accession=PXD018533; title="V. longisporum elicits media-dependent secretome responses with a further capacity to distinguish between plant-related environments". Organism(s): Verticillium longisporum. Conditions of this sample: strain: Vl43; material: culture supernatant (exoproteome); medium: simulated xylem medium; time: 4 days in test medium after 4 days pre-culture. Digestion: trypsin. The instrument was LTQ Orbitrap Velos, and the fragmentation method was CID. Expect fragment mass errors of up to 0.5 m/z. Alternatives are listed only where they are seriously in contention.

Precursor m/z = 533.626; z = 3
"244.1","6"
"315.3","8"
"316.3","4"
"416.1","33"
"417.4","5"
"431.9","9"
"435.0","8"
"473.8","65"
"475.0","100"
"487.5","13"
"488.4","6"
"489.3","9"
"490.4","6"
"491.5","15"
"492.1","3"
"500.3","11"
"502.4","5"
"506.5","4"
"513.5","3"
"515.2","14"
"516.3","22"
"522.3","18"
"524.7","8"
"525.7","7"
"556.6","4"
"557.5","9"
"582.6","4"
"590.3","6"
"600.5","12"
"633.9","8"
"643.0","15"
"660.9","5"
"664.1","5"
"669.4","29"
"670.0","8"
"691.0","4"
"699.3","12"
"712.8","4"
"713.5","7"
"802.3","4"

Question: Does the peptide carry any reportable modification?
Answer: No, there is none to report.

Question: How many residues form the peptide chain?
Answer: Residues: 16.

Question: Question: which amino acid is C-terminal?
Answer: K (lysine).

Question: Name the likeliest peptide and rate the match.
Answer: TTAPDAESIILATAPK
Certainty: 99%

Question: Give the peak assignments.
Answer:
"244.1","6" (?)
"315.3","8" (y(3))
"316.3","4" (?)
"416.1","33" (y(4))
"417.4","5" (?)
"431.9","9" (?)
"435.0","8" (?)
"473.8","65" (?)
"475.0","100" (?)
"487.5","13" (y(5))
"488.4","6" (y(5) isotope)
"489.3","9" (?)
"490.4","6" (?)
"491.5","15" (b(10)-H2O(2+))
"492.1","3" (?)
"500.3","11" (b(10)(2+))
"502.4","5" (?)
"506.5","4" (?)
"513.5","3" (?)
"515.2","14" (?)
"516.3","22" (?)
"522.3","18" (y(10)(2+))
"524.7","8" (?)
"525.7","7" (?)
"556.6","4" (?)
"557.5","9" (y(11)(2+) or b(6))
"582.6","4" (?)
"590.3","6" (?)
"600.5","12" (y(6))
"633.9","8" (?)
"643.0","15" (b(13)(2+))
"660.9","5" (?)
"664.1","5" (?)
"669.4","29" (b(14)-H2O(2+) or b(7)-NH3)
"670.0","8" (?)
"691.0","4" (?)
"699.3","12" (y(14)(2+))
"712.8","4" (?)
"713.5","7" (y(7))
"802.3","4" (?)

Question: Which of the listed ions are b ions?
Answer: b10 and b13.

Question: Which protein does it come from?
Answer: Uncharacterized protein (HYQ45_007810, A0A8I2ZNG1), residues 29 to 44 (other genes whose proteins hold it: 1).

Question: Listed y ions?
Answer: y3, y4, y5, y6, y7, y10 and y14.

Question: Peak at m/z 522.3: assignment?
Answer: m/z 522.3 represents y(10)(2+), namely the last 10 residues (ESIILATAPK), charge 2+.